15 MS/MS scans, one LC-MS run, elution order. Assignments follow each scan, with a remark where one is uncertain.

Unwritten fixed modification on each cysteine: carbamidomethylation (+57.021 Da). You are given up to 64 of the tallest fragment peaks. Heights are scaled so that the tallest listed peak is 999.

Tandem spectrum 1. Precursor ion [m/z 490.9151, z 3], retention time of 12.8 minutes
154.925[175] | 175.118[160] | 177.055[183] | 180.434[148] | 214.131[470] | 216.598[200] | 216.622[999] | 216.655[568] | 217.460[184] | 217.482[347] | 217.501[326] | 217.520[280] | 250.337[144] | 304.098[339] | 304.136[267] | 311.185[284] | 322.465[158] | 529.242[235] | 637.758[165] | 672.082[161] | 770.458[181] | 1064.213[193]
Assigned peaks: nothing assigned
Likeliest peptide: no reliable match

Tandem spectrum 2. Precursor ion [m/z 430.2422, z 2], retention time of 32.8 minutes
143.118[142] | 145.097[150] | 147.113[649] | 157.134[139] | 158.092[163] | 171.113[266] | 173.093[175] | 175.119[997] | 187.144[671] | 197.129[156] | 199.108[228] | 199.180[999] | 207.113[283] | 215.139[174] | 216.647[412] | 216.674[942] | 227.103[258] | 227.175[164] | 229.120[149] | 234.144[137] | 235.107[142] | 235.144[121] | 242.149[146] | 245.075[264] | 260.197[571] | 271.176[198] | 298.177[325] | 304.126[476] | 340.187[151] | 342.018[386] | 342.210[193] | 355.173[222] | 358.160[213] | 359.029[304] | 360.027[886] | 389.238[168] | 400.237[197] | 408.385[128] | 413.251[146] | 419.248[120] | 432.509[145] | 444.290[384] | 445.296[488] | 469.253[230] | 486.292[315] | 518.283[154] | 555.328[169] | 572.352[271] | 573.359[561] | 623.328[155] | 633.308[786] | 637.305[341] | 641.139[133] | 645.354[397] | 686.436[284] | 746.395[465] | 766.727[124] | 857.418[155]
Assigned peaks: 147.113 y1; 199.180 a2; 227.175 b2; 389.238 y3; 518.283 y4; 633.308 y5; 746.395 y6
Likeliest peptide: ILDELEK
Assignment confidence: about even, 40%
Other contenders: LLDEIEK - about even, 40%; none of these - less likely, 20%

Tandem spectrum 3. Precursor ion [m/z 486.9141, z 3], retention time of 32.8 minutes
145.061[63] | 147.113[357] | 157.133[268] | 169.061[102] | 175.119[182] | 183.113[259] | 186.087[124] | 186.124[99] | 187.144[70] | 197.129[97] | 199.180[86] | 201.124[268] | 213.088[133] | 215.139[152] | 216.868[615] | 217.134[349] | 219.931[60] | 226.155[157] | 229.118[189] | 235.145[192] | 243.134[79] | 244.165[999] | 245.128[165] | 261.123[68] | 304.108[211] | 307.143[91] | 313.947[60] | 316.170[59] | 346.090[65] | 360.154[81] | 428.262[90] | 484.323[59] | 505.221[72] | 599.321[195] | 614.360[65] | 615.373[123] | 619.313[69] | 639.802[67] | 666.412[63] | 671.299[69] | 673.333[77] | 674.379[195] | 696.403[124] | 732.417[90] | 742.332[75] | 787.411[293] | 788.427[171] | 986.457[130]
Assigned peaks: nothing assigned
Likeliest peptide: unidentified

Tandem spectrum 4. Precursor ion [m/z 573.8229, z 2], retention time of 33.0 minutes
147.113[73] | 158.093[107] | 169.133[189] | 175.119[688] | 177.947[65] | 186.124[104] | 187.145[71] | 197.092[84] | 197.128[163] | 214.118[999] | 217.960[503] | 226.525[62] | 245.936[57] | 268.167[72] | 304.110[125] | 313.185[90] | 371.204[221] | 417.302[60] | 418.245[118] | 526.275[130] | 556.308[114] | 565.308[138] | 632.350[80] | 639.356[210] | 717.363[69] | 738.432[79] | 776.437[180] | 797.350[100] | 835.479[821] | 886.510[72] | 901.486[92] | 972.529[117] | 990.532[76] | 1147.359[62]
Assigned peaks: 158.093 y1-NH3; 175.119 y1; 371.204 b3; 565.308 prec-NH3 2+; 717.363 b6; 776.437 y7; 901.486 b8; 972.529 b9; 990.532 y9
Likeliest peptide: RVDQAFALAR
Assignment confidence: highly likely, 85%
Other contenders: none of these - less likely, 15%
Mods: none
Formula: C50H83N17O14
Monoisotopic mass: 1145.6305 Da
Share of listed intensity explained: 27%
Species: Bos taurus

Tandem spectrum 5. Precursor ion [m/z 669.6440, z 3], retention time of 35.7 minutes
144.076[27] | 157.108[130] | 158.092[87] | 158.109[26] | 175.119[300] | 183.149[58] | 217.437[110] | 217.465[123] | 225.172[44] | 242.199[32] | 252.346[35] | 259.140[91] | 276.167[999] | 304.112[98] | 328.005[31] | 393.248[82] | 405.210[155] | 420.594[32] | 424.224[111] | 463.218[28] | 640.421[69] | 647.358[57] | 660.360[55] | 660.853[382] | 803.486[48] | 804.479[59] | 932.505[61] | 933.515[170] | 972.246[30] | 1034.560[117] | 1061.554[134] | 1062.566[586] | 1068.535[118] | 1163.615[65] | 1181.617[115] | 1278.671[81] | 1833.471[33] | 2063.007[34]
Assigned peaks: nothing assigned
Likeliest peptide: none found

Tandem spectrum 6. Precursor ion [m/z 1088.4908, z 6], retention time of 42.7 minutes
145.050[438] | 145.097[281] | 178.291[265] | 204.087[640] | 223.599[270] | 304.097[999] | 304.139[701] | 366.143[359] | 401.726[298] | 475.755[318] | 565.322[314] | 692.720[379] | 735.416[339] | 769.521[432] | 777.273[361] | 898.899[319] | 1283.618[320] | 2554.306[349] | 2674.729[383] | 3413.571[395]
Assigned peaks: nothing assigned
Likeliest peptide: none found

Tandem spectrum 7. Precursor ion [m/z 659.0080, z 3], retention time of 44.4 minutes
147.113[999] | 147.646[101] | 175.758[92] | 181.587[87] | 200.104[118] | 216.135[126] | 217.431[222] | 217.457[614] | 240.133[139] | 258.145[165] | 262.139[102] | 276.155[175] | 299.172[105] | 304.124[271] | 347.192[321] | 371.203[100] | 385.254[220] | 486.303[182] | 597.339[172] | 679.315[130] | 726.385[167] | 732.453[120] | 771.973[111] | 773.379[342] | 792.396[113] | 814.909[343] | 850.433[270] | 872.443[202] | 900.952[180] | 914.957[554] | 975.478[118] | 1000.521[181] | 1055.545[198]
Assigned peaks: 147.113 y1; 258.145 y2-H2O; 276.155 y2; 347.192 y3; 773.379 b7; 814.909 b14 2+; 850.433 b15 2+; 872.443 b8; 914.957 b16 2+
Likeliest peptide: SSALREEVQTLREEAEK
Assignment confidence: highly likely, 90%
Mods: none
Formula: C81H139N25O32
Monoisotopic mass: 1974.0018 Da
Share of listed intensity explained: 46%
Species: Bos taurus

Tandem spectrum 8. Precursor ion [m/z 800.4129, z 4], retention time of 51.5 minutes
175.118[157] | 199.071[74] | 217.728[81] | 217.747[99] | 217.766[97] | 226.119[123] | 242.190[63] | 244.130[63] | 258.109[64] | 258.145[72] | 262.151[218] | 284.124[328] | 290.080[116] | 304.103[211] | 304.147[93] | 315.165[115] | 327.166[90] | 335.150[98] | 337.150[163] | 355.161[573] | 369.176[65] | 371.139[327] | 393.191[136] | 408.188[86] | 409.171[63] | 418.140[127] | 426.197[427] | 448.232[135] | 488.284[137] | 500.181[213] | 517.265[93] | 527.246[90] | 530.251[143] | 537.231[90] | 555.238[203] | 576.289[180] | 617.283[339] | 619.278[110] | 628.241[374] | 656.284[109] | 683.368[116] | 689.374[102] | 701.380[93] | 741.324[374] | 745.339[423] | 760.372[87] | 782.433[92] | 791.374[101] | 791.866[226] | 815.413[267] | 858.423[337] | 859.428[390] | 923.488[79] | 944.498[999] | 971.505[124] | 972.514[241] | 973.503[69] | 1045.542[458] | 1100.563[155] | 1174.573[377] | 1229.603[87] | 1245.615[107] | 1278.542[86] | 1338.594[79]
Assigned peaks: nothing assigned
Likeliest peptide: no confident match

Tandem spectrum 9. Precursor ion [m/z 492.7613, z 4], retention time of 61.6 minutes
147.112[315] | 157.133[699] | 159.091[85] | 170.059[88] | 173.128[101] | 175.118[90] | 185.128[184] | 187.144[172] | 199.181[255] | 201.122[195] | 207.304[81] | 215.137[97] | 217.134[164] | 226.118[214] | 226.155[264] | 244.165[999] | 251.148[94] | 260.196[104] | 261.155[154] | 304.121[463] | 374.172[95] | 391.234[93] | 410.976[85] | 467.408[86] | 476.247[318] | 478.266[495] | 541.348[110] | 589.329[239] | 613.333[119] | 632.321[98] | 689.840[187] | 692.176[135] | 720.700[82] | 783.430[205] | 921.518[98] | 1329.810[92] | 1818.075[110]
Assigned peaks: nothing assigned
Likeliest peptide: unknown

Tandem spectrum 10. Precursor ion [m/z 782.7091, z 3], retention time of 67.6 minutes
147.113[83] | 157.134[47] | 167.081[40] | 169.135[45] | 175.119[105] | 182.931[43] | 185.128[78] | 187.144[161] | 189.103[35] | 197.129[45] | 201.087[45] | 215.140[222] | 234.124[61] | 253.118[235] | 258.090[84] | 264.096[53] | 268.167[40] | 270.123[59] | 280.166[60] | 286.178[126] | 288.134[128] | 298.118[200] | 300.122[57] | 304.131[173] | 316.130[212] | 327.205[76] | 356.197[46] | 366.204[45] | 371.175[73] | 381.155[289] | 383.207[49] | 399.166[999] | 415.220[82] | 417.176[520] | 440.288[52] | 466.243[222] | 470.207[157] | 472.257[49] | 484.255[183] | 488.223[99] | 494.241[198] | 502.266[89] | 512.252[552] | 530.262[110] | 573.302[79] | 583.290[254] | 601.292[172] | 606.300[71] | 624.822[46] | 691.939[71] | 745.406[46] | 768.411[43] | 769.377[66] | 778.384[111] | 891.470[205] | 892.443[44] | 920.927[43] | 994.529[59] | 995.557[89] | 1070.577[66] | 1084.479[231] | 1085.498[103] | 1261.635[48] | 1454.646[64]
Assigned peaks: nothing assigned
Likeliest peptide: not identified

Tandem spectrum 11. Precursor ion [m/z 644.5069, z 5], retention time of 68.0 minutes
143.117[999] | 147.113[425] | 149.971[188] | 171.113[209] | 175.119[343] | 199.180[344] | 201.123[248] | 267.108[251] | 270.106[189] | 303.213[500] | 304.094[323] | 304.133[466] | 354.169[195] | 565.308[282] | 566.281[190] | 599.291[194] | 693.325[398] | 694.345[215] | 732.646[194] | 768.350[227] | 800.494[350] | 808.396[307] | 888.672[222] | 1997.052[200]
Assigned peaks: nothing assigned
Likeliest peptide: no confident match

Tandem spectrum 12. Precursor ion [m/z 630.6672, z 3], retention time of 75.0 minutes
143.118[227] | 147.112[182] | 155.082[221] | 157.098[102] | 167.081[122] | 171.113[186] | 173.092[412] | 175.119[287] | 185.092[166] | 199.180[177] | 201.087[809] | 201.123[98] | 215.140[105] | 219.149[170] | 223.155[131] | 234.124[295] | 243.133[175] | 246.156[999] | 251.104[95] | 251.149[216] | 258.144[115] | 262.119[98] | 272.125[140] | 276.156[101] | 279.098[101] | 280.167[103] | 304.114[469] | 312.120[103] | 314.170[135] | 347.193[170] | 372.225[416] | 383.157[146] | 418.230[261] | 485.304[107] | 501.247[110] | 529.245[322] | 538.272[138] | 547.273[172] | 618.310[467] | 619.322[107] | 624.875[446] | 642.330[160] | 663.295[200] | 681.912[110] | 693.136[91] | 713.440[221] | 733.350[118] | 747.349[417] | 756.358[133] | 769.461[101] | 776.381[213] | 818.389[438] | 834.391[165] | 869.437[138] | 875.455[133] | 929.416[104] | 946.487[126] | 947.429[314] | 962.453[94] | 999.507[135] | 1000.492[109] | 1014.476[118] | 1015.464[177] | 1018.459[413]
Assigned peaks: nothing assigned
Likeliest peptide: not identified
A peptide near this m/z would explain some peaks: AELEYGLVAEAEAEAAEK/3 at m/z 631.64, with 147.112 y1; 201.087 b2; 276.156 y2; 314.170 b3; 347.193 y3; 418.230 y4; 547.273 y5; 618.310 y6; 663.295 b6; 747.349 y7; 776.381 b7; 818.389 y8; 875.455 b8; 946.487 b9; 947.429 y9

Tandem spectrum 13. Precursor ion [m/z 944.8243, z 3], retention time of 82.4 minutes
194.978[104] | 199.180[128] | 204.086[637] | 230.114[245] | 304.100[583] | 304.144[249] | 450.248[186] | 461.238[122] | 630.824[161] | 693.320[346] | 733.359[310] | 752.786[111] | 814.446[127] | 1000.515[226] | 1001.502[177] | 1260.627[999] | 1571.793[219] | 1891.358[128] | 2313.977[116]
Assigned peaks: nothing assigned
Likeliest peptide: none found

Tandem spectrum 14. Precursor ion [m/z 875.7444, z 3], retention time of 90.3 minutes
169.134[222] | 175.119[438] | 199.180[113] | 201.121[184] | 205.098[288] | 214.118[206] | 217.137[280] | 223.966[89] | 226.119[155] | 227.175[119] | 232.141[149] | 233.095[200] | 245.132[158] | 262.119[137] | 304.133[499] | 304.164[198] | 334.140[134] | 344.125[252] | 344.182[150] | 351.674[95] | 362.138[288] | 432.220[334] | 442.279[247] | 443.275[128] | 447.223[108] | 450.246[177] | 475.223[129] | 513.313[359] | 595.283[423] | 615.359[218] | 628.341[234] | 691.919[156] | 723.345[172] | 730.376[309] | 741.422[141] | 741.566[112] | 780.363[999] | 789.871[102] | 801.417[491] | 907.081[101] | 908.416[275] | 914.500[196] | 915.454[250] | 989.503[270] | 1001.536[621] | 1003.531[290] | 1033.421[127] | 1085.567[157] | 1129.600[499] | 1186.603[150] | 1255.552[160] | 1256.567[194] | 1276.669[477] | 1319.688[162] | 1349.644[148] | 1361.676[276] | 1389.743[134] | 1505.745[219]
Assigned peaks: nothing assigned
Likeliest peptide: none found
A peptide near this m/z would explain some peaks: MTELFQSLADLNNVR/2 at m/z 875.94, with 175.119 y1; 233.095 b2; 362.138 b3; 475.223 b4; 615.359 y5; 801.417 y7; 914.500 y8; 1001.536 y9; 1129.600 y10; 1276.669 y11; 1389.743 y12

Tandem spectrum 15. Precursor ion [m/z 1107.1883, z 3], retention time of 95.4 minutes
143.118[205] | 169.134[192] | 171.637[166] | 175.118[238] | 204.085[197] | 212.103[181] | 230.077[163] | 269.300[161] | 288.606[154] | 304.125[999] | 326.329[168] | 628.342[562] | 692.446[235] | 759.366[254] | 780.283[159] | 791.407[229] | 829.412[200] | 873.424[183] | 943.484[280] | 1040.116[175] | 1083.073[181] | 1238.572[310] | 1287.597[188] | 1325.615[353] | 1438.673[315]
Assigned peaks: nothing assigned
Likeliest peptide: unidentified

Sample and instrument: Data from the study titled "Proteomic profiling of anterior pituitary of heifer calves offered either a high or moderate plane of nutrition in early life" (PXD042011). Source species: Bos taurus. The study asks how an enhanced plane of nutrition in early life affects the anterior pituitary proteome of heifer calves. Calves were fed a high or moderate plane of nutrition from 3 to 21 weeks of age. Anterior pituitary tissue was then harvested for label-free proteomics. Recorded for this sample: material: anterior pituitary; time: 21 weeks of age. Enzyme used for proteolysis: trypsin. Run on Q Exactive HF, fragmented with HCD.